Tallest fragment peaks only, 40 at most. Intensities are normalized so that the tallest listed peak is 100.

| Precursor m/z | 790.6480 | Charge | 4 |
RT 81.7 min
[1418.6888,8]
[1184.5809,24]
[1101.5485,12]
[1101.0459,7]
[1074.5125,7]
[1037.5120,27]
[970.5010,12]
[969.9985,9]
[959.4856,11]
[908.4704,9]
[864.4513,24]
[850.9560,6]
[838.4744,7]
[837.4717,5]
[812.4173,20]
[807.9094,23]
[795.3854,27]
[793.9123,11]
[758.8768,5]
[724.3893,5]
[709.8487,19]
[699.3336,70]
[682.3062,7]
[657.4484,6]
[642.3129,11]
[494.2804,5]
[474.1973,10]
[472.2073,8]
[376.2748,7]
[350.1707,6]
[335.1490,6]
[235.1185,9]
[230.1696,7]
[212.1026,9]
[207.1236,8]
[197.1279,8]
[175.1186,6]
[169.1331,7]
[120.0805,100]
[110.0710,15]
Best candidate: (+229.16)-TYWDLEFPHPVLPNFDFIGGLHC(+57.02)R
ID confidence: 99%
Calculated monoisotopic mass: 3158.5639 Da | Explained intensity: 91% | Backbone bonds with an ion: 17 of 23 | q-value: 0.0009 | Taxon: Mus musculus | Measured neutral mass: 3158.563 Da | Stretches of unproven order: T1-Y2, W3-D4, P8-H9, P10-V11, P13-N14, G20-L21
Peak assignments:
[1418.6888,8] = b9
[1184.5809,24] = b7
[1101.5485,12] = b16^2+ 13C
[1101.0459,7] = b16^2+
[1074.5125,7] = y9
[1037.5120,27] = b6
[970.5010,12] = b14^2+ 13C
[969.9985,9] = b14^2+
[959.4856,11] = y8
[908.4704,9] = b5
[864.4513,24] = b12^2+
[850.9560,6] = none
[838.4744,7] = none
[837.4717,5] = none
[812.4173,20] = y7
[807.9094,23] = b11^2+
[795.3854,27] = b4
[793.9123,11] = none
[758.8768,5] = none
[724.3893,5] = none
[709.8487,19] = b9^2+
[699.3336,70] = y6
[682.3062,7] = y6-NH3
[657.4484,6] = none
[642.3129,11] = y5
[494.2804,5] = b2
[474.1973,10] = int. PNFD
[472.2073,8] = y3
[376.2748,7] = none
[350.1707,6] = y6^2+
[335.1490,6] = y2
[235.1185,9] = int. PH
[230.1696,7] = whole tag
[212.1026,9] = int. PN
[207.1236,8] = int. PH-CO
[197.1279,8] = int. PV
[175.1186,6] = y1
[169.1331,7] = int. PV-CO
[120.0805,100] = immonium F
[110.0710,15] = immonium H

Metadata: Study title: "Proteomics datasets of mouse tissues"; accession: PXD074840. Sample species: Mus musculus. Conditions of this sample: strain: C57BL/6N; sex: male and female mixed in TMT set. Digestion: trypsin. Recorded with HCD fragmentation (instrument: Orbitrap Exploris 240).